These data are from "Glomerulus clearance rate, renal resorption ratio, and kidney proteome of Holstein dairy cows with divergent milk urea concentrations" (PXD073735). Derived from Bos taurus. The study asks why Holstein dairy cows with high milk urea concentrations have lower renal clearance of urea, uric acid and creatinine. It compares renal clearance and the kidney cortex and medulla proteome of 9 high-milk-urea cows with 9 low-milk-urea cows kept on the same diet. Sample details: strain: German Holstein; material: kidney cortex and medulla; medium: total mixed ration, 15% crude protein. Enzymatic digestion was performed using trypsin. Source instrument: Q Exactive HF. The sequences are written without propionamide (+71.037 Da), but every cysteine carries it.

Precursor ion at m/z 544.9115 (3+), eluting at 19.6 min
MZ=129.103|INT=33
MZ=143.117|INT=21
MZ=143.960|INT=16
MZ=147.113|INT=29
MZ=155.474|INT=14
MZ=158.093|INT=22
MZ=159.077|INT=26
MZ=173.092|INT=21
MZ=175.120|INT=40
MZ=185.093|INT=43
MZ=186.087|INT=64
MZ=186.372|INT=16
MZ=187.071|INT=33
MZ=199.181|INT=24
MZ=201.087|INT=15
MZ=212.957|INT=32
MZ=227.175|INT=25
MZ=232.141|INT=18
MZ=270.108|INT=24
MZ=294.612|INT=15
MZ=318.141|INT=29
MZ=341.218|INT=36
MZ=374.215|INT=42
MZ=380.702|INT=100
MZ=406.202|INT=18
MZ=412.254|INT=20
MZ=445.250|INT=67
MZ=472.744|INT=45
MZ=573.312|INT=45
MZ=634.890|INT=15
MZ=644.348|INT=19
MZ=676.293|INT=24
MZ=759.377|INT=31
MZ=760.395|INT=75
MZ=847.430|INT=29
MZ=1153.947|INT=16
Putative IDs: {"DATAADGGSQDAQAAAGR": "90%"}
Molecular formula: C62H101N23O29 | Calculated monoisotopic mass: 1631.7136 Da | Precursor mass error: -0.5 ppm | Matched intensity: 32% | Protein: Malonyl-CoA-acyl carrier protein transacylase, mitochondrial (MCAT, E1BPG0) | Organism: Bos taurus | Measured neutral mass: 1631.713 Da | Stretches of unproven order: D1-A2, T3-Q10
Ion assignments:
m/z 158.093: y1-NH3
m/z 159.077: a2
m/z 175.120: y1
m/z 187.071: b2
m/z 232.141: y2
m/z 270.108: b3-H2O
m/z 374.215: y4
m/z 445.250: y5
m/z 573.312: y6
m/z 644.348: y7
m/z 759.377: y8